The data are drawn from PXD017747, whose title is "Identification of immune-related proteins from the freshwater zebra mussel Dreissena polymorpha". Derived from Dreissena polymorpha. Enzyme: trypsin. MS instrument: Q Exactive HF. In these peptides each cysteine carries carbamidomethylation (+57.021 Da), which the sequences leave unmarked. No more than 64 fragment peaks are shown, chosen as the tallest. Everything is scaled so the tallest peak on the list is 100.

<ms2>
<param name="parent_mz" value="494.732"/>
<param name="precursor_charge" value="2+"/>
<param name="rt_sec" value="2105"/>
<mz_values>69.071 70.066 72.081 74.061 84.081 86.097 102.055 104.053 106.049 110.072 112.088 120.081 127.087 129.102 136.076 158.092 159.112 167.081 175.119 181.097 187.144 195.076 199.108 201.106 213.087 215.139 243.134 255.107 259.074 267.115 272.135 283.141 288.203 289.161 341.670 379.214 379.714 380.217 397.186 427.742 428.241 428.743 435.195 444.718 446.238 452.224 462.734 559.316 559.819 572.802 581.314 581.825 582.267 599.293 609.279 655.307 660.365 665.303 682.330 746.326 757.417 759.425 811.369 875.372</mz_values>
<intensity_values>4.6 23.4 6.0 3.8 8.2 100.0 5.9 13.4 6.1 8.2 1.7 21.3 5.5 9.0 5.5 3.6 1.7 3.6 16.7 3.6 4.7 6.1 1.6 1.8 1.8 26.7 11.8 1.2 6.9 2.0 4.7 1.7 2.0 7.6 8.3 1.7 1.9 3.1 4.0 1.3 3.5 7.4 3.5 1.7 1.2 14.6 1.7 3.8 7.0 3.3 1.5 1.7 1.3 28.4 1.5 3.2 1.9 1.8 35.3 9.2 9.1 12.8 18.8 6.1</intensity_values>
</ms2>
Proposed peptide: IEM[+15.9949]FYNR
P(correct): 99%
Alternatives: none found
PTMs: oxidation on M3
Monoisotopic mass: 987.4484 Da
Explained intensity: 63%
Bond coverage: 6 of 6
Measured neutral mass: 987.449 Da
Residues the ladder does not order: none
Peak annotations:
86.097	immonium L/I
102.055	immonium E
104.053	immonium M
112.088	immonium R-NH3
120.081	immonium F
136.076	immonium Y
158.092	y1-NH3
175.119	y1
215.139	a2
243.134	b2
272.135	y2-NH3
289.161	y2
435.195	y3-NH3
452.224	y3
462.734	precursor-CH4SO++
582.267	y4-NH3
599.293	y4
682.330	y5-CH4SO
746.326	y5
811.369	y6-CH4SO
875.372	y6
Probably mixed in: MPPTIEAAR (2+), giving y4 446.238, y5 559.316, y6 660.365, y7 757.417